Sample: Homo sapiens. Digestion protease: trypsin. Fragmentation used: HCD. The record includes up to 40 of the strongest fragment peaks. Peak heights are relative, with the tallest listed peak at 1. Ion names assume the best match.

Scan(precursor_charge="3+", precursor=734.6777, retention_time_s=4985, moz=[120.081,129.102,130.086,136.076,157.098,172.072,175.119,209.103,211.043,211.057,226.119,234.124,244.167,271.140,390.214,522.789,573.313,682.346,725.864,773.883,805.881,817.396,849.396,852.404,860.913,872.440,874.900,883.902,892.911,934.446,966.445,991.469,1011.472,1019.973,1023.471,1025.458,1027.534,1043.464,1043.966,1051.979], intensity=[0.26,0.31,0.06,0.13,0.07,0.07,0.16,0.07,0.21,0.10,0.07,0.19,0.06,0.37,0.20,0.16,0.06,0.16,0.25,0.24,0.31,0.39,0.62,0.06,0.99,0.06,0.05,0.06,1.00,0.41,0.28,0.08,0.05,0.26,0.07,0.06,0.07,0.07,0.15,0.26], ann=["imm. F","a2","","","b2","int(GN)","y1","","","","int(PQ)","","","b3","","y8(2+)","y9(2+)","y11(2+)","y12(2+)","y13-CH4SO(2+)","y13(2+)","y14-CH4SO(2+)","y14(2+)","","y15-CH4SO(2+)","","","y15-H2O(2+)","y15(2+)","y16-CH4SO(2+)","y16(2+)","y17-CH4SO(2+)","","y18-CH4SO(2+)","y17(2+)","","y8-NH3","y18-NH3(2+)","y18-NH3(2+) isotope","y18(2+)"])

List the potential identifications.
VGNFSSC[Carbamidomethyl]SAM[Oxidation]TPQNLNRFR (confidence 0.99)

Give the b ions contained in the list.
b2 and b3.

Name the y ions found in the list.
y1, y8, y9, y11, y12, y13, y14, y15, y16, y17 and y18.

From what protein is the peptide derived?
Keratin, type II cuticular Hb4 (KRT84, Q9NSB2), residues 14 to 32.